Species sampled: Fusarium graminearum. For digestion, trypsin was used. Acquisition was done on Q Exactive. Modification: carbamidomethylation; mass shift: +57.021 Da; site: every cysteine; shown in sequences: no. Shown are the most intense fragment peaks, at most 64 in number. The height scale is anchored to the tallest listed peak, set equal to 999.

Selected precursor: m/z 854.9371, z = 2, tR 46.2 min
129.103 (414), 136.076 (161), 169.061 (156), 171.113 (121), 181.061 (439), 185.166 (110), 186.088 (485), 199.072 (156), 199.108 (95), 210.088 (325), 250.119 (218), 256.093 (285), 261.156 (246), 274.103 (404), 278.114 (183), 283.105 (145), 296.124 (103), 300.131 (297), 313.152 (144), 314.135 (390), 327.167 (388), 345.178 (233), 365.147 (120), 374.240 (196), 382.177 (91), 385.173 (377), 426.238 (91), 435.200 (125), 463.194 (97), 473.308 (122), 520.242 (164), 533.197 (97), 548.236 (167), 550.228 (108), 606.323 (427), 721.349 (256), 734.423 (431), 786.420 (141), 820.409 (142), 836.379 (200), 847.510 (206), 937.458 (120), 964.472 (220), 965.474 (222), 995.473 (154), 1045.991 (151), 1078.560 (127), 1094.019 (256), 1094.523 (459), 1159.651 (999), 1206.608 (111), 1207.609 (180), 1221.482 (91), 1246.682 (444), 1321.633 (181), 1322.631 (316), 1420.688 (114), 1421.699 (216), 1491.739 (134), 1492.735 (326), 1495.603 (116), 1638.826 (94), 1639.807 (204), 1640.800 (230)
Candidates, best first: {"GQNYSPSQIGGFVLNK": "99%"}
Modified residues: none
Elemental formula: C76H117N21O24
Theoretical neutral mass: 1707.8580 Da
Intensity explained: 35%
Bond coverage: 9 of 15
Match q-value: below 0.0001
Protein's organism: Gibberella zeae
Residues the ladder does not order: G1-Q2, P6-Q8, G10-F12, N15-K16
Identified fragments: 129.103: y1-H2O | 136.076: immonium Y | 169.061: b2-NH3 | 186.088: b2 | 261.156: y2 | 283.105: b3-NH3 | 300.131: b3 | 313.152: internal PSQ | 365.147: internal NYS | 374.240: y3 | 426.238: internal PSQI | 435.200: a4 | 463.194: b4 | 473.308: y4 | 533.197: b5-NH3 | 550.228: b5 | 734.423: y7 | 847.510: y8 | 1159.651: y11 | 1246.682: y12
Probably mixed in: ESGVPTDAYFAVDEIKDDGTTTAR (3+), giving 274.103: b3 | 606.323: y6 | 721.349: y7 | 836.379: y8 | 964.472: y9 | 1321.633: y12 | 1420.688: y13 | 1491.739: y14